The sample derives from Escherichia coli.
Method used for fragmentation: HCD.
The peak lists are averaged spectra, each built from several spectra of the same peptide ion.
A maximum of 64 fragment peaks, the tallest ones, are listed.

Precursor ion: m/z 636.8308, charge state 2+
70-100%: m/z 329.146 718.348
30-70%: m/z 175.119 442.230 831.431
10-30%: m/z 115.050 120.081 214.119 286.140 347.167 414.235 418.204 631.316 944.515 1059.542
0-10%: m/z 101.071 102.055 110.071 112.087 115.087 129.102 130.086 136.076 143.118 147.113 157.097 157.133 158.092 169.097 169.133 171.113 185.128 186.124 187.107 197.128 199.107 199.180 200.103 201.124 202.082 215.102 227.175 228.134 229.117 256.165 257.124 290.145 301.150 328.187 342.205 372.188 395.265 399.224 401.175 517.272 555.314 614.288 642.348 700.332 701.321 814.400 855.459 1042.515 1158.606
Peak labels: 175.119 = y1 +R, 290.145 = y2 +D, 347.167 = y3 +G, 418.204 = y4 +A, 517.272 = y5 +V, 631.316 = y6 +N, 718.348 = y7 +S, 831.431 = y8 +I, 944.515 = y9 +L, 1059.542 = y10 +D, 1158.606 = y11 +V, 115.050 = b1 +(+43.01)-A, 214.119 = b2 +V, 329.146 = b3 +D, 442.230 = b4 +L, 555.314 = b5 +I, 642.348 = b6 +S, 855.459 = b8 +NV, 158.092 = y1-17, 401.175 = y4-17, 614.288 = y6-17, 700.332 = y7-18, 701.321 = y7-17, 814.400 = y8-17, 1042.515 = y10-17, 186.124 = a2, 301.150 = a3, 414.235 = a4, 143.118 = int VA-28, 171.113 = int VA, 187.107 = int VD-28, 199.180 = int LI-28, 201.124 = int IS, 202.082 = int SN, 215.102 = int VD, 227.175 = int LI, 228.134 = int VAG, 229.117 = int DL, 328.187 = int VDL, 342.205 = int DLI, 372.188 = int SNVA, 112.087 = immonium R-17
ID: (+43.01)-AVDLISNVAGDR [very high, 99%]
Elemental formula: C52H89N17O20
Taxon: Escherichia coli